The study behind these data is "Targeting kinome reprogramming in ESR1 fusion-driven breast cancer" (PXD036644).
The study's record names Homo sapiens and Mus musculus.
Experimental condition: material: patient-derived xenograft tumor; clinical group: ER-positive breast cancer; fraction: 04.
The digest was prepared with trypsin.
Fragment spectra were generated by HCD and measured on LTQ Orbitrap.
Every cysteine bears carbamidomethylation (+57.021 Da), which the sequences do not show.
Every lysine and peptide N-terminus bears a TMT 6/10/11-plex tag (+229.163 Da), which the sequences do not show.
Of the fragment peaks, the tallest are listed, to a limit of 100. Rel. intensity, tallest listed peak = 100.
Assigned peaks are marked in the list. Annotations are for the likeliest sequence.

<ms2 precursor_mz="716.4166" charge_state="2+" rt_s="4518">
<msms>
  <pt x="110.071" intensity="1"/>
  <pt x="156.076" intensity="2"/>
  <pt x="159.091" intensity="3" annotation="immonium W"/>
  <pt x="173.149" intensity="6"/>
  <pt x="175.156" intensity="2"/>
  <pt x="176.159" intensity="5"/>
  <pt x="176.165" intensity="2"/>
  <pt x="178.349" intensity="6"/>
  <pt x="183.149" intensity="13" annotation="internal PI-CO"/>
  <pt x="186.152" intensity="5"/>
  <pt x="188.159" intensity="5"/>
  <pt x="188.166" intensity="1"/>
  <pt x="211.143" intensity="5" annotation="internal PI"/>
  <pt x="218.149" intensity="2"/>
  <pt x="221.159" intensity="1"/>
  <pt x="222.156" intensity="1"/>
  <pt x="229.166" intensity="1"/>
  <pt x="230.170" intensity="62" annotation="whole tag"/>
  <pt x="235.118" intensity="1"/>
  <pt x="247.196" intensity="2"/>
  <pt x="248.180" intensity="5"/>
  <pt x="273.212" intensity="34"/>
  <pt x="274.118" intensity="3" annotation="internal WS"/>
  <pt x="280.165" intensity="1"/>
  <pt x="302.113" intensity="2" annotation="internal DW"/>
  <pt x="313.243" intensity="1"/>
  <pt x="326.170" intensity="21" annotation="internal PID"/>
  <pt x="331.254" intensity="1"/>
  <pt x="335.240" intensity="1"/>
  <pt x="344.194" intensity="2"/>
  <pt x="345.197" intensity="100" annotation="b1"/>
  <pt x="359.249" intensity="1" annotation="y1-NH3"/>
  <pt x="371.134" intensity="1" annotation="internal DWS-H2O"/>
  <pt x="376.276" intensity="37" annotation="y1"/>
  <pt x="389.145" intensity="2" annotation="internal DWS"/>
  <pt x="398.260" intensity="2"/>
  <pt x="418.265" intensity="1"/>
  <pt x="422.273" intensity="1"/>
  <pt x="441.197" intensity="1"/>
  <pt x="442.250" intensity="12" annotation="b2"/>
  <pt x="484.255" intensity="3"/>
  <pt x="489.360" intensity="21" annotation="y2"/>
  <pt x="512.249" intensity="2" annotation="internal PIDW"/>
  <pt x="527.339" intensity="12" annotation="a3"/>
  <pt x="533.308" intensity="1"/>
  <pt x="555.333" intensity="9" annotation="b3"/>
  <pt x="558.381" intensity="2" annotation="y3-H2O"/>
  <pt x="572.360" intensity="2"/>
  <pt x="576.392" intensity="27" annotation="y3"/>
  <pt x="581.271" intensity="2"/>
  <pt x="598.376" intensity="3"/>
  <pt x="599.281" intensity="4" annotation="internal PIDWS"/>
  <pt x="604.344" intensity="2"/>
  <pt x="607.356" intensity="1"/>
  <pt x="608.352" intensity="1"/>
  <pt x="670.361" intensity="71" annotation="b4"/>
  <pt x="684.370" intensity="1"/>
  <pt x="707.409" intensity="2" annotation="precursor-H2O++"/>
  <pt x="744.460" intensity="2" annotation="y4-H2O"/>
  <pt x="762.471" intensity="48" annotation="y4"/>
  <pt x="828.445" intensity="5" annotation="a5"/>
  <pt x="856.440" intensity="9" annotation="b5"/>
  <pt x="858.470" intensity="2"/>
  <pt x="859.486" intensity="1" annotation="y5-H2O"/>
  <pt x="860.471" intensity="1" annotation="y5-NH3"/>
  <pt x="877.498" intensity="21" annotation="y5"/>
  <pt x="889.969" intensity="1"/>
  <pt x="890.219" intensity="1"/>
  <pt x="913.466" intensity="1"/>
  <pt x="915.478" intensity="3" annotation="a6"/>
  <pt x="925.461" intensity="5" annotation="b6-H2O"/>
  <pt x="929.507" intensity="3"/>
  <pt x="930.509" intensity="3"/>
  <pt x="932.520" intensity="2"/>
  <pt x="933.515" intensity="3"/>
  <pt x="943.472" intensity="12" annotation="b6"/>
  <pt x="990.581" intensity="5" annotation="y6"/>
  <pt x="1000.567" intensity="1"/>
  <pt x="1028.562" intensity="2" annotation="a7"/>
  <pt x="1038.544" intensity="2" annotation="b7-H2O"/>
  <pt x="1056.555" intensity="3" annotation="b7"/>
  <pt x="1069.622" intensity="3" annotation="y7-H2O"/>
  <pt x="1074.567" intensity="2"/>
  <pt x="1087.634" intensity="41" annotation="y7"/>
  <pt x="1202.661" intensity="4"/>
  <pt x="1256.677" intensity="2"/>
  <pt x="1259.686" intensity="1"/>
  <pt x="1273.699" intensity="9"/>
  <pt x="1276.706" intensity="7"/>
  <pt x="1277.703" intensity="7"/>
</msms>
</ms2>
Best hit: DPIDWSLK
Probability correct: 99%
PTMs: only the fixed ones
Mass error: +0.8 ppm
Intensity explained: 78%
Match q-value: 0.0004